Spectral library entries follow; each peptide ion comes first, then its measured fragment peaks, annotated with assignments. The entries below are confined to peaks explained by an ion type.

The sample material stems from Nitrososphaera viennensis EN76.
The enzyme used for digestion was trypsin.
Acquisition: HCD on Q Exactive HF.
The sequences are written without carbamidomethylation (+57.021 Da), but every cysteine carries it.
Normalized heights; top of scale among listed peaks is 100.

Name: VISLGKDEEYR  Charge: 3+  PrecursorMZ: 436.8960
158.091[5] "y1-NH3"
173.128[79] "internal-IS-CO"
175.118[24] "y1"
185.164[100] "a2"
186.123[23] "internal-GK"
201.123[17] "internal-IS"
213.159[21] "b2"
244.129[2] "internal-KD"
258.144[3] "internal-SLG"
300.190[2] "b3"
301.149[3] "internal-GKD"
321.155[2] "y2-NH3"
338.181[24] "y2"
374.118[2] "internal-DEE"
414.231[2] "internal-LGKD"
420.197[10] "y6++"
448.707[49] "y7++"
467.222[8] "y3"
505.248[13] "y8++"
539.759[5] "y9-H2O++"
548.765[100] "y9++"
596.261[12] "y4"
605.306[17] "y10++"
694.269[2] "y5-NH3"
711.291[51] "y5"
839.385[10] "y6"
878.396[2] "y7-H2O"
879.382[5] "y7-NH3"
896.407[72] "y7"
1009.491[6] "y8"
1096.523[3] "y9"
Confidence: very high